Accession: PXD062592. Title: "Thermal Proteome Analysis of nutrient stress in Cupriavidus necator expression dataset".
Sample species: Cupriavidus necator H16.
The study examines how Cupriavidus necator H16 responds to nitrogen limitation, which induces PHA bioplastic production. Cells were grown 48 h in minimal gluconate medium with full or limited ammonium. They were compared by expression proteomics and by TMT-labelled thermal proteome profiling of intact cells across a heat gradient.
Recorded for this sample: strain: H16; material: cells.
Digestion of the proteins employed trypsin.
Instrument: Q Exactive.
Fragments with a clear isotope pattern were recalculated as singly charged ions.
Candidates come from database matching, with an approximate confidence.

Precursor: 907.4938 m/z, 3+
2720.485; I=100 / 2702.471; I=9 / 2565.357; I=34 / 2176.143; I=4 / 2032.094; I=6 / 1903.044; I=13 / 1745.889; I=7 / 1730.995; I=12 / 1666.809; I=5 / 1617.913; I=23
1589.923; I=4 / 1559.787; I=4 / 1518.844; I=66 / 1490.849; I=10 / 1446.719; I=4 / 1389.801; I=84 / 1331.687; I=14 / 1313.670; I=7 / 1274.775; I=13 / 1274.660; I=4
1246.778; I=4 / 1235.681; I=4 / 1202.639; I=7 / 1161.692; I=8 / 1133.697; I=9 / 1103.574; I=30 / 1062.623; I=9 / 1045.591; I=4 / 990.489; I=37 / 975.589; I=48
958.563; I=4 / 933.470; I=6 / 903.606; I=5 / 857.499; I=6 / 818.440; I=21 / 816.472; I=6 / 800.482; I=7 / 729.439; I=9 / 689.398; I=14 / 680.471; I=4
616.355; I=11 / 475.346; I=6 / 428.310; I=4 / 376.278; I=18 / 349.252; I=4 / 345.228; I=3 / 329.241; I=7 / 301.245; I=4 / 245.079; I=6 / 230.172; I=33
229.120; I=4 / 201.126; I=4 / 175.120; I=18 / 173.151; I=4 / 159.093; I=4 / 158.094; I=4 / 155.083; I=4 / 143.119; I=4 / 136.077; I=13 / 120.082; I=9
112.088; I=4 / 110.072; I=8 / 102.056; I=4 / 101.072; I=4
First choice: (tmt)-VVIRYDSVLDEVLGDESGVTGIR, probability 0.99
Modifications: a TMT 6/10/11-plex tag on the N-terminus; Calculated mass: 2719.4595 Da; Precursor error: +0.0 ppm; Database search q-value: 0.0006; Neutral mass: 2719.460 Da; Order not shown by the fragments: I3-R4, Y5-D6, S17-G18, V19-T20, G21-I22
Ion assignments:
102.056: immonium E
112.088: immonium R-NH3
136.077: immonium Y
158.094: y1-NH3
175.120: y1
201.126: internal VT
229.120: internal LD
230.172: tag ion
245.079: internal DE
301.245: a1
329.241: b1
345.228: y3
349.252: b4 2+
428.310: b2
680.471: b4-NH3
689.398: y7
818.440: y8
857.499: b13-NH3 2+
933.470: y9
958.563: b6-NH3
975.589: b6
990.489: y10
1045.591: b7-NH3
1062.623: b7
1103.574: y11
1133.697: a8
1161.692: b8
1202.639: y12
1246.778: a9
1274.775: b9
1313.670: y13-H2O
1331.687: y13
1389.801: b10
1446.719: y14
1490.849: a11
1518.844: b11
1559.787: y15
1589.923: a12
1617.913: b12
1730.995: b13
1745.889: y17
1903.044: b15
2032.094: b16
2176.143: b18
2720.485: parent